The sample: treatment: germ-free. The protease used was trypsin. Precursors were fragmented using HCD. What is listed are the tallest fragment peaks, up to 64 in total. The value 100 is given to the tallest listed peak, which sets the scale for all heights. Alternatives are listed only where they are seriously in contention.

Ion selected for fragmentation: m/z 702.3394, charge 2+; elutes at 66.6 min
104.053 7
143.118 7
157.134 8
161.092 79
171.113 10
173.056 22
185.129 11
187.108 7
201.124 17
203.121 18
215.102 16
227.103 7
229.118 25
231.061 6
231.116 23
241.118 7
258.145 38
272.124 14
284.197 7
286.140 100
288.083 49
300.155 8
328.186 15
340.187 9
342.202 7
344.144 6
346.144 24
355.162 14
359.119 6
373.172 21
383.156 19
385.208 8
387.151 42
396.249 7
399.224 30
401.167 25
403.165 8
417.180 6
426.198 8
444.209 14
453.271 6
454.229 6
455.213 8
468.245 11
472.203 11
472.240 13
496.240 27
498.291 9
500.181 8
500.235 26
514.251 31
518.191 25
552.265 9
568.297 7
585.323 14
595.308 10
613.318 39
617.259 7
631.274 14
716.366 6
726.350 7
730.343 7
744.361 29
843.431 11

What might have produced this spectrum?
DGLLDVMVGDDLAA 99%

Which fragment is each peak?
286.140: b(3), 161.092: y(2), 288.083: GDD internal, 387.151: VGDD internal, 613.318: b(6), 258.145: a(3), 514.251: b(5), 399.224: b(4), 744.361: b(7), 496.240: b(5)-H2O, 401.167: GDDL internal, 346.144: DVM internal, 173.056: b(2), 328.186: LDV internal, 585.323: a(6), 272.124: VGD internal, 843.431: b(8), 595.308: b(6)-H2O, 300.155: DLA internal, 403.165: MVGD internal, 284.197: GLL internal, 726.350: b(7)-H2O, 104.053: imm(M), 342.202: LLD internal, 344.144: DDL internal, 716.366: a(7)